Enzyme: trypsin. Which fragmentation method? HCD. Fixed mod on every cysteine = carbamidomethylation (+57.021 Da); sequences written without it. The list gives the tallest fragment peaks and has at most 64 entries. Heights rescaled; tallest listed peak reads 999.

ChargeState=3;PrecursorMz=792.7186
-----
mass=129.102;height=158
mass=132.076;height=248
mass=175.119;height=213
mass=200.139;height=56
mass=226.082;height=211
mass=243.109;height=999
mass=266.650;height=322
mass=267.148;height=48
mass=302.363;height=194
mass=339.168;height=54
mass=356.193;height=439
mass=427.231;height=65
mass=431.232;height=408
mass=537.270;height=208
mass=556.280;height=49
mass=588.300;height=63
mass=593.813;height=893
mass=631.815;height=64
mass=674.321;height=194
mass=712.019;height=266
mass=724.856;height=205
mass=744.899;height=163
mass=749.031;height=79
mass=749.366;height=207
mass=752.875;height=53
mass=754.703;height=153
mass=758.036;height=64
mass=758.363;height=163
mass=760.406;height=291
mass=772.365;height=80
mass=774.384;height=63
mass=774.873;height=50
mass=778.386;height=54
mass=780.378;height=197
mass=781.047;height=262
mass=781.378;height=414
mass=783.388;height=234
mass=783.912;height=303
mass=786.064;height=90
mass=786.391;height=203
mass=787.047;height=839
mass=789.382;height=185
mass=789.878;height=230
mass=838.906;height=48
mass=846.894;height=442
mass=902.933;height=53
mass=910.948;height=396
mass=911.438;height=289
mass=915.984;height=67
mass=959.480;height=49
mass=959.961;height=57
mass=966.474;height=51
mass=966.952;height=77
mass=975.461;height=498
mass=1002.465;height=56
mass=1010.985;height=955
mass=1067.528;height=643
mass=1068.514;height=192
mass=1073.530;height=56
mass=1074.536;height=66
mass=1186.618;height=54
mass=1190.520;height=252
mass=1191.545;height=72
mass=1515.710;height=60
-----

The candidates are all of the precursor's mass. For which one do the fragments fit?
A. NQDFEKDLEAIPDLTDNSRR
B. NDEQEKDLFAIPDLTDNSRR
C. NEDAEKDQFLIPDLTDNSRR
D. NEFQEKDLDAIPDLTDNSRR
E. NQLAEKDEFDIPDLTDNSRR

Select E (NQLAEKDEFDIPDLTDNSRR). Matched b and y ions by option: 12 for A, 10 for B, 10 for C, 10 for D and 21 for E.

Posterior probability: 0.99
Labelled peaks:
ion	m/z
y1	175.119
y4(2+)	266.650
y7(2+)	431.232
y9	1073.530
y9(2+)	537.270
y10	1186.618
y10(2+)	593.813
y12(2+)	724.856
y13(2+)	789.382
y14(2+)	846.894
y15(2+)	910.948
y16(2+)	975.461
y17(2+)	1010.985
y17(3+)	674.321
y18(2+)	1067.528
y18(3+)	712.019
y19(3+)	754.703
b2	243.109
b3	356.193
b4	427.231
b5	556.280
b10	1190.520
b13	1515.710
b13(2+)	758.363
y13-18(2+)	780.378
y16-18(2+)	966.474
y16-17(2+)	966.952
y17-17(2+)	1002.465
b2-17	226.082
b3-17	339.168
b7-18	781.378
precursor-17(3+)	787.047
y13(2+)+i	789.878
y9+i	1074.536